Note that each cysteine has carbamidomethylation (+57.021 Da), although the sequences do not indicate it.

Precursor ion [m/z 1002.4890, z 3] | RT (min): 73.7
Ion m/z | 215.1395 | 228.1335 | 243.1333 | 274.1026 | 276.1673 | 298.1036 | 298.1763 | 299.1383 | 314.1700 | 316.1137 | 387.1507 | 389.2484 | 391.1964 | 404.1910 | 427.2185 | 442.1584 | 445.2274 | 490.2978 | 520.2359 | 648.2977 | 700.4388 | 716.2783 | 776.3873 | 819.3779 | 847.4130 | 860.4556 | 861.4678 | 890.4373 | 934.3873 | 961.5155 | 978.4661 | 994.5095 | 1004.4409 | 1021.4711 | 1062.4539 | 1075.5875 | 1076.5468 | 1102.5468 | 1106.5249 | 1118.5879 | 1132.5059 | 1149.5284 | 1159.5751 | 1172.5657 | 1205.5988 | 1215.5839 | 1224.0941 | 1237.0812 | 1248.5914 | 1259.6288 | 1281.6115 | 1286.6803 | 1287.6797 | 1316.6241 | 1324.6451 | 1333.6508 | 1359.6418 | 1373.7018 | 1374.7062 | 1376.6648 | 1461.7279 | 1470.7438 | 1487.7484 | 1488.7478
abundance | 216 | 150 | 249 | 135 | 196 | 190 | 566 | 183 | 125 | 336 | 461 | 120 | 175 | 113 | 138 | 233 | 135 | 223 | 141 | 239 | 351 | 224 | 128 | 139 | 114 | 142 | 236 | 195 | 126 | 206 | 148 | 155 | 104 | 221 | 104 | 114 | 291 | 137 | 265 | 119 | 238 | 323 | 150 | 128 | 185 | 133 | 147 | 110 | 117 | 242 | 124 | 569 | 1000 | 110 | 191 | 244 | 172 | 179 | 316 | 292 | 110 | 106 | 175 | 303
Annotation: no assignments
Best candidate: not identified
Measured neutral mass: 3004.445 Da

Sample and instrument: Sampled organism(s): Dreissena polymorpha. Digest: trypsin. MS used: Q Exactive HF.